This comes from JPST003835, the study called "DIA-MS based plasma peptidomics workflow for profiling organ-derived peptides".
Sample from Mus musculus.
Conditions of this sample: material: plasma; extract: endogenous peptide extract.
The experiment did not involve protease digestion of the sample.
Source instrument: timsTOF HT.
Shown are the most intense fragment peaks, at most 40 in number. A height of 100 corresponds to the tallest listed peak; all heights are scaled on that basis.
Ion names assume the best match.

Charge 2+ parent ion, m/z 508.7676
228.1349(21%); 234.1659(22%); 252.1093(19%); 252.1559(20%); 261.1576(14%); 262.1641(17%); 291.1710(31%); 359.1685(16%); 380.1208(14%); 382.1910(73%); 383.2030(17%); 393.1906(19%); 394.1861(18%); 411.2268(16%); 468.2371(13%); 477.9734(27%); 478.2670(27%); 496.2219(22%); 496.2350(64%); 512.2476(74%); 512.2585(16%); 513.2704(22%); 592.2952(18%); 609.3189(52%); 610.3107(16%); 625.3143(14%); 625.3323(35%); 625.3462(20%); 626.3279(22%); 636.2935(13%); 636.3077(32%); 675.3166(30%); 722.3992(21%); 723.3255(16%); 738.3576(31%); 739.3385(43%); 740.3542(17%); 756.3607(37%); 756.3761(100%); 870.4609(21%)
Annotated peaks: 512.2476 -> y4; 625.3323 -> y5 +I; 261.1576 -> b2 +FI; 756.3761 -> b6; 738.3576 -> y6-H2O; 739.3385 -> y6-NH3; 382.1910 -> internal-MIH; 496.2350 -> internal-MIHN
Shortlist:
1. FIMIHNLE, probability 95%
Calculated monoisotopic mass: 1015.5161 Da | Explained intensity: 39% | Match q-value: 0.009 | Protein: Cathepsin S (Ctss, O70370) | Residues: 66-73 | Organism: Mus musculus | Precursor neutral mass: 1015.521 Da | Order not fixed by the main ion series: F1-I2, H5-N6, L7-E8